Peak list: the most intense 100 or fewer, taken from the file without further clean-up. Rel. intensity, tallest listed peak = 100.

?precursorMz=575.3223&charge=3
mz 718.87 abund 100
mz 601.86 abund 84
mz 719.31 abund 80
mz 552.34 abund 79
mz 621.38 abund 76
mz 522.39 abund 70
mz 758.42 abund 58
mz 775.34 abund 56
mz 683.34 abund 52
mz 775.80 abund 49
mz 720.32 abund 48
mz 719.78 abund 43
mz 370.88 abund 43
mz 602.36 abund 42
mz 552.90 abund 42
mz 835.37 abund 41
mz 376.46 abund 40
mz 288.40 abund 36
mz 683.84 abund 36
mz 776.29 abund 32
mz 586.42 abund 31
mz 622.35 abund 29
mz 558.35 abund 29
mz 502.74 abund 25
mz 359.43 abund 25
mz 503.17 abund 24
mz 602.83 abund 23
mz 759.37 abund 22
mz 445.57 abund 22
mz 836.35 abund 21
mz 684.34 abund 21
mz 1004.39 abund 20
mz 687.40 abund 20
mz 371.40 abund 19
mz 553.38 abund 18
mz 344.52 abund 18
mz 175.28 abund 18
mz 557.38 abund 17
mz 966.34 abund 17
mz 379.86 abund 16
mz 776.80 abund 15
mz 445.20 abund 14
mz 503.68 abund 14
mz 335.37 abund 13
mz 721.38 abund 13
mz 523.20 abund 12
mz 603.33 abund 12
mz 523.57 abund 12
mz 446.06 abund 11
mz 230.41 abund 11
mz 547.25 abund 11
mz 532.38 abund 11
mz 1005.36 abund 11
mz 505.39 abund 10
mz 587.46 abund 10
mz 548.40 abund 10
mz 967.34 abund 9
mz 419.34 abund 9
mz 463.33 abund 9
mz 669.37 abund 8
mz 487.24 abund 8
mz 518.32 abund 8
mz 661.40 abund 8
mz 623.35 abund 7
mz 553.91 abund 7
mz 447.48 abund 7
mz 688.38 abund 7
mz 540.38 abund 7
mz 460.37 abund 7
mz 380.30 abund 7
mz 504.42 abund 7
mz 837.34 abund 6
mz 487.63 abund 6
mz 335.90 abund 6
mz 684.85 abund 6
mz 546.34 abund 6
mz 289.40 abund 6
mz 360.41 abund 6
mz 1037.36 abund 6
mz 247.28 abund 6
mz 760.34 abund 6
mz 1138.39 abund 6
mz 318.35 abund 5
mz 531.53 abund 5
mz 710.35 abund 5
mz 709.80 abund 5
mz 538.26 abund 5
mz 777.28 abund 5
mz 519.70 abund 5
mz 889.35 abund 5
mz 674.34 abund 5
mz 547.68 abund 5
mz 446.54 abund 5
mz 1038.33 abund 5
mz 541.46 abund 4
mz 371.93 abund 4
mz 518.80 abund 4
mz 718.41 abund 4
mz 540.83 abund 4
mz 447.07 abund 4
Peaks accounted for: 376.46 [y_1], 463.33 [y_2], 552.34 [y_8^2], 601.86 [y_9^2], 683.34 [y_10^2], 522.39 [b_2], 621.38 [b_3], 718.41 [b_4], 359.43 [b_1 or y_1-NH3], 523.20 [b_2 13C], 622.35 [b_3 13C]
Ranking:
- [TMT6plex]-EYVPTDLVDSK[TMT6plex] (confidence 90%)
Modified residues: a TMT 6/10/11-plex tag on the N-terminus and a TMT 6/10/11-plex tag on K11; Chemical formula: C72[13C]8H128N14[15N]2O25; Calculated monoisotopic mass: 1722.9446 Da; Mass error: +0.3 ppm; Intensity explained: 24%; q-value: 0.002; Observed mass: 1722.945 Da

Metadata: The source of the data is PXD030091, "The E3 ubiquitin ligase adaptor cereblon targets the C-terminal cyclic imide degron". Organisms in this study: Homo sapiens and Bos taurus. Conditions of this sample: strain: MM.1S; material: cells. Proteolytic enzyme: trypsin. Mass spectrometer Orbitrap Fusion Lumos, fragmentation CID. MS2 resolution: low (0.5 m/z tolerance).